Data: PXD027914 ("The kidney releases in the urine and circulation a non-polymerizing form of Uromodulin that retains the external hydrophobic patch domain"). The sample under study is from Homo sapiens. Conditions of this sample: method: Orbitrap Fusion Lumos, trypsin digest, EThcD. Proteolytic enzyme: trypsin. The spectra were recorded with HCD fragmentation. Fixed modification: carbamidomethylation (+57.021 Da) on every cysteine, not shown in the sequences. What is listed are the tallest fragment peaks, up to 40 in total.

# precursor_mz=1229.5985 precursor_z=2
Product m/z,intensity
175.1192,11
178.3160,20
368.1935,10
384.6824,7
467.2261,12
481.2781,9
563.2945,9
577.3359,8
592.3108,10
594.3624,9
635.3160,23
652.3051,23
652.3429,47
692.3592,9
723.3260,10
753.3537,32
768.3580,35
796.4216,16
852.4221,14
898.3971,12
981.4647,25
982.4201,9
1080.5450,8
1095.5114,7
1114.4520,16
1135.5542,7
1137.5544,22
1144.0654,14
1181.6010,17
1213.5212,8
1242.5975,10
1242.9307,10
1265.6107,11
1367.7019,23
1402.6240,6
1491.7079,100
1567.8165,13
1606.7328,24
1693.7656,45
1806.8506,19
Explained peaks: 1491.7079 -> y13, 652.3429 -> b6, 1693.7656 -> y15, 753.3537 -> y6, 981.4647 -> y8, 1606.7328 -> y14, 635.3160 -> b6-NH3, 652.3051 -> y5, 1137.5544 -> y10, 1806.8506 -> y16, 1144.0654 -> y21 2+, 852.4221 -> y7, 467.2261 -> y3, 1265.6107 -> y11, 175.1192 -> y1, 368.1935 -> internal GPVN, 1135.5542 -> y21-NH3 2+
Peptide matches:
1. [Carbamyl]-QGPVNLLSDPEQGVEVTGQYER 85%
2. anything else 15%
Molecular formula: C104H164N30O39
Calculated monoisotopic mass: 2457.1772 Da
Precursor mass error: +2.1 ppm
Intensity explained: 61%
Cleavages seen: 13 of 21
Source protein: Inter-alpha-trypsin inhibitor heavy chain H4 (ITIH4, Q14624)
Measured neutral mass: 2457.182 Da
Residues whose order the peaks leave open: G2-L6, P10-E11, G13-V14, G18-Q19, Y20-E21